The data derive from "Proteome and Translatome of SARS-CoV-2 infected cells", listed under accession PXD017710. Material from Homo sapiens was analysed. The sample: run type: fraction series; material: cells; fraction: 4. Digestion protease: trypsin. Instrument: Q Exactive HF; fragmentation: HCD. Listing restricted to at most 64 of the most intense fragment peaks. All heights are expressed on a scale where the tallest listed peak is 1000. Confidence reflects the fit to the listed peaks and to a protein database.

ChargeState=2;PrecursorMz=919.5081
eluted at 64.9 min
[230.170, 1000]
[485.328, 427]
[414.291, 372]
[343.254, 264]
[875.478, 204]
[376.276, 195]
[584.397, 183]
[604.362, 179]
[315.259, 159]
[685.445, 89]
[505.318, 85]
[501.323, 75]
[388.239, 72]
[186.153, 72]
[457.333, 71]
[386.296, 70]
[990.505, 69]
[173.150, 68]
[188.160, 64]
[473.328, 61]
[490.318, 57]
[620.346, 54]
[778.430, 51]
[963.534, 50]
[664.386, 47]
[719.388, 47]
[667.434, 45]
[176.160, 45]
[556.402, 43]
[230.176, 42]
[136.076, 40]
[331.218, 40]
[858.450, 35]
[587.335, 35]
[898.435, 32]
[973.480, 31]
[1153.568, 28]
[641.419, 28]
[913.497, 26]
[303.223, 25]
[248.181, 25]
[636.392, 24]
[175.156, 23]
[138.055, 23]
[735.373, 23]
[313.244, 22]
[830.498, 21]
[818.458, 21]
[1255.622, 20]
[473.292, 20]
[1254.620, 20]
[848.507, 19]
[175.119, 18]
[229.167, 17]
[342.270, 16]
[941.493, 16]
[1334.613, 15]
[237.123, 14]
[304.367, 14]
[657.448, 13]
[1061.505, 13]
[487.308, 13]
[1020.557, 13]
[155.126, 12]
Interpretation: [+229.1629]-LAAVTYN[+0.9840]GVDNNK[+229.1629], secure
Mods: a TMT 6/10/11-plex tag on the N-terminus, deamidation on N7 and a TMT 6/10/11-plex tag on K13; Formula: C75[13C]8H134N18[15N]2O26; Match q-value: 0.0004; From protein: Septin-7 (SEPTIN7, Q16181); Position in protein: 314-326; Order not shown by the fragments: none
Marked peaks:
- 376.276: y1
- 490.318: y2
- 604.362: y3
- 719.388: y4
- 818.458: y5
- 875.478: y6
- 990.505: y7
- 1153.568: y8
- 1254.620: y9
- 343.254: b1
- 414.291: b2
- 485.328: b3
- 584.397: b4
- 685.445: b5
- 848.507: b6
- 963.534: b7
- 1020.557: b8
- 473.292: y2-NH3
- 587.335: y3-NH3
- 858.450: y6-NH3
- 973.480: y7-NH3
- 667.434: b5-H2O
- 830.498: b6-H2O
- 315.259: a1
- 386.296: a2
- 457.333: a3
- 556.402: a4
- 657.448: a5
- 136.076: imm Y
- 230.170: tag ion
- 1255.622: y9 iso1